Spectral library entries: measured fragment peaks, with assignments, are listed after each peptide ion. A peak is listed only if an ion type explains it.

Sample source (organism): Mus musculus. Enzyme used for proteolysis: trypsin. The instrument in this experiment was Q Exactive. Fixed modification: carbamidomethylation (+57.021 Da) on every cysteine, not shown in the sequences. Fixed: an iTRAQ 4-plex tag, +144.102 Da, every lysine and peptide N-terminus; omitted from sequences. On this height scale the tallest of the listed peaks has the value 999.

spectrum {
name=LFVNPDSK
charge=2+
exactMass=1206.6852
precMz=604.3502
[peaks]
950.507 : 137 <y7>
803.441 : 110 <y6>
704.370 : 249 <y5>
618.374 : 177 <b4>
590.327 : 576 <y4>
572.317 : 76 <y4-H2O>
504.331 : 163 <b3>
493.275 : 90 <y3>
476.335 : 114 <a3>
405.261 : 267 <b2>
378.247 : 999 <y2>
291.215 : 444 <y1>
258.193 : 254 <b1>
230.198 : 128 <a1>
145.108 : 390 <whole tag>
120.081 : 235 <Imm-F>
}
Posterior probability: 99%

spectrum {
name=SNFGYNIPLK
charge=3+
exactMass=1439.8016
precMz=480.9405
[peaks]
827.381 : 444 <b6>
810.356 : 33 <b6-NH3>
799.388 : 55 <a6>
713.338 : 266 <b5>
685.343 : 216 <a5>
550.275 : 736 <b4>
501.352 : 999 <y3>
493.253 : 256 <b3>
465.258 : 229 <a3>
404.299 : 562 <y2>
346.184 : 202 <b2>
291.215 : 928 <y1>
278.113 : 58 <YN internal>
251.180 : 171 <y3++>
232.141 : 58 <b1>
145.108 : 118 <whole tag>
136.076 : 418 <Imm-Y>
120.081 : 171 <Imm-F>
}
Posterior probability: 99%

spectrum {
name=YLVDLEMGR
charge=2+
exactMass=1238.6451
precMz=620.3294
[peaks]
932.484 : 363 <y8>
819.404 : 214 <y7>
720.331 : 203 <y6>
635.354 : 224 <b4>
605.307 : 551 <y5>
421.258 : 133 <b2>
363.181 : 210 <y3>
308.174 : 238 <b1>
175.119 : 410 <y1>
158.092 : 122 <y1-NH3>
145.108 : 999 <whole tag>
136.076 : 796 <Imm-Y>
}
Posterior probability: 99%

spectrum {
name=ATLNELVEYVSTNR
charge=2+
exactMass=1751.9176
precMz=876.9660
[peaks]
1537.785 : 292 <y13>
1436.733 : 199 <y12>
1323.652 : 666 <y11>
1209.610 : 380 <y10>
1191.600 : 176 <y10-H2O>
1080.569 : 536 <y9>
967.486 : 745 <y8>
885.519 : 138 <b7>
868.414 : 531 <y7>
786.447 : 431 <b6>
739.374 : 749 <y6>
673.364 : 999 <b5>
645.372 : 209 <a5>
576.310 : 231 <y5>
544.321 : 738 <b4>
477.241 : 317 <y4>
460.215 : 179 <y4-NH3>
430.278 : 548 <b3>
412.268 : 183 <b3-H2O>
402.284 : 478 <a3>
392.182 : 187 <VEY internal>
390.209 : 156 <y3>
357.177 : 254 <LNE internal>
317.194 : 961 <b2>
299.183 : 260 <b2-H2O>
289.199 : 244 <a2>
289.162 : 150 <y2>
272.135 : 327 <y2-NH3>
244.092 : 204 <NE internal>
216.146 : 743 <b1>
188.151 : 405 <a1>
175.119 : 950 <y1>
158.092 : 164 <y1-NH3>
145.108 : 452 <whole tag>
136.076 : 324 <Imm-Y>
}
Posterior probability: 99%